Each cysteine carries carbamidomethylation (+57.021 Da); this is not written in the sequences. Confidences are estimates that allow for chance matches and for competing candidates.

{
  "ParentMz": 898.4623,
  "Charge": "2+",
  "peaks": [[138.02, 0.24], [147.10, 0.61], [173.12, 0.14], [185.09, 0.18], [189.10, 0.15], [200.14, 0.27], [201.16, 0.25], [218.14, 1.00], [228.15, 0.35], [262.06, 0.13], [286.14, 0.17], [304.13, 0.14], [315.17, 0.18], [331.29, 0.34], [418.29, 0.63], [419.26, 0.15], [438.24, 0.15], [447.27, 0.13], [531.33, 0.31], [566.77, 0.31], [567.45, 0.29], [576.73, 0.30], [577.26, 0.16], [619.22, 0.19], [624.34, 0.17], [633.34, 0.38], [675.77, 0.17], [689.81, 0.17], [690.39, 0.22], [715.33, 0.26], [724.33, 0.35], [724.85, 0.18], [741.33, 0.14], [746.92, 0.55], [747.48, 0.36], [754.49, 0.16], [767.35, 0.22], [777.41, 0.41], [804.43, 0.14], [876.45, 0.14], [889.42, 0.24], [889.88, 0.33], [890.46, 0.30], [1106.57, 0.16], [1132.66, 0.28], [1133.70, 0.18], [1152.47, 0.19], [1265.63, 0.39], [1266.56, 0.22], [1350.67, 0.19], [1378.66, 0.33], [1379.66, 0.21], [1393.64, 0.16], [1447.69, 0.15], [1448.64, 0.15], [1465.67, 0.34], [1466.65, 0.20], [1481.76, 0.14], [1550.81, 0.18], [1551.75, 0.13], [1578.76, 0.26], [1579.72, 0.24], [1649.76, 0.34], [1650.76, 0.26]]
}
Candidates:
  TSDTSGDFRNALLSLAK, near certain
Modifications: none
Theoretical neutral mass: 1794.9112 Da
Species: Homo sapiens
Termini: one end was not made by the enzyme
Stretches of unproven order: T1-S2, T4-D7, F8-N10
Fragment ions: 218.14 y2 | 418.29 y4 | 147.10 y1 | 746.92 y14^2+ | 1265.63 b12 | 633.34 b12^2+ | 331.29 y3 | 1649.76 b16 | 1465.67 b14 | 889.88 parent-H2O^2+ | 1378.66 b13 | 566.77 y10^2+ | 531.33 y5 | 576.73 b11^2+ | 1132.66 y10 | 200.14 y2-H2O | 1650.76 b16 iso1 | 1578.76 b15 | 715.33 y7 | 1579.72 b15 iso1 | 1266.56 b12 iso1 | 1379.66 b13 iso1 | 1466.65 b14 iso1 | 1350.67 a13 | 1152.47 b11 | 1133.70 y10 iso1 | 1550.81 a15 | 689.81 b13^2+ | 286.14 b3-H2O | 624.34 y11^2+ or b12-H2O^2+ | 189.10 b2 | 1448.64 b14-NH3 | 419.26 y4 iso1 | 1447.69 b14-H2O | 304.13 b3 | 804.43 y15^2+

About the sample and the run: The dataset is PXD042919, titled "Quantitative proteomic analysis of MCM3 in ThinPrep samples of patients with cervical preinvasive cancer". Sample organism: Homo sapiens. Sample conditions: material: cervical cytology cells (ThinPrep liquid-based sample); method: Orbitrap Fusion Lumos, DDA. Digestion was done with trypsin. Fragment masses are of low resolution, good to about 0.5 m/z.